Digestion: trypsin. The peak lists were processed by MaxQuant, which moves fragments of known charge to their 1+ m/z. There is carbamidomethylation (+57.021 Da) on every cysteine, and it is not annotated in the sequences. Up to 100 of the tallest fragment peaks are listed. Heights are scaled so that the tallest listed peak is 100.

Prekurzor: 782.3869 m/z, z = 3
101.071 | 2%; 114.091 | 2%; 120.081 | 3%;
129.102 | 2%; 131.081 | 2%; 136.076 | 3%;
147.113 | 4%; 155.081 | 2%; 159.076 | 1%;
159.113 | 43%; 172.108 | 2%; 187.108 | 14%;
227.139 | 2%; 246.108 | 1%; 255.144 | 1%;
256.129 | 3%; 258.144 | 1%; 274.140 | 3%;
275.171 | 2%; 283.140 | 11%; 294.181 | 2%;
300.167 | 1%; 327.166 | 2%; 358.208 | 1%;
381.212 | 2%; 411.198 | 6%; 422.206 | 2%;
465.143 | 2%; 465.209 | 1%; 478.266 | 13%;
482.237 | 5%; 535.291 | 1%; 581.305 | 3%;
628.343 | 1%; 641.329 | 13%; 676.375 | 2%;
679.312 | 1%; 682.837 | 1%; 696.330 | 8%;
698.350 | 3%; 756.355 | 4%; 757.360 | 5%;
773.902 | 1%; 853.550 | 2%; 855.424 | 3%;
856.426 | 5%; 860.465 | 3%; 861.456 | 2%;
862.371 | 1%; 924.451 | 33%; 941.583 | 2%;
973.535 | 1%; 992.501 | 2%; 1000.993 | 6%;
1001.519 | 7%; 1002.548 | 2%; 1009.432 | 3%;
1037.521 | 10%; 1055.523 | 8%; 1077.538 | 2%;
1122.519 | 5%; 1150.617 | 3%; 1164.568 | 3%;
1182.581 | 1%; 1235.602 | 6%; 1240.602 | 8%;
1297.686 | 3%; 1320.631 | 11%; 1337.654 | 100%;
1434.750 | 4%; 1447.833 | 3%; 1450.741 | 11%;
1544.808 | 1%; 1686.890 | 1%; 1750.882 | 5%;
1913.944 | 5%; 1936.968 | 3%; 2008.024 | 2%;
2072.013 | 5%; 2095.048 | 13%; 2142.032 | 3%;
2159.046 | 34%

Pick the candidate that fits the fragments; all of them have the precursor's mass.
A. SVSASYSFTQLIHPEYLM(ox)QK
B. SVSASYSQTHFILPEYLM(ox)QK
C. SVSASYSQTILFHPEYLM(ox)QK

Answer: B
Matched b and y ions: 13 for A, 16 for B and 14 for C.

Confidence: confident, 99%
What each peak is:
147.113: y(1)+
275.171: y(2)+
422.206: y(3)+
535.291: y(4)+
698.350: y(5)+
924.451: y(7)+
1150.617: y(9)+
1297.686: y(10)+
1434.750: y(11)+
1750.882: y(14)+
1913.944: y(15)+
1000.993: y(16)++
2072.013: y(17)+
2159.046: y(18)+
187.108: b(2)+
274.140: b(3)+
129.102: y(1)-H2O+
258.144: y(2)-NH3+
358.208: y(3)-CH4SO+
973.535: y(8)-CH4SO+
1686.890: y(14)-CH4SO+
1936.968: y(16)-CH4SO+
2008.024: y(17)-CH4SO+
2095.048: y(18)-CH4SO+
2142.032: y(18)-NH3+
256.129: b(3)-H2O+
327.166: b(4)-H2O+
159.113: a(2)+
246.108: int(SAS)
101.071: imm. Q
120.081: imm. F
136.076: imm. Y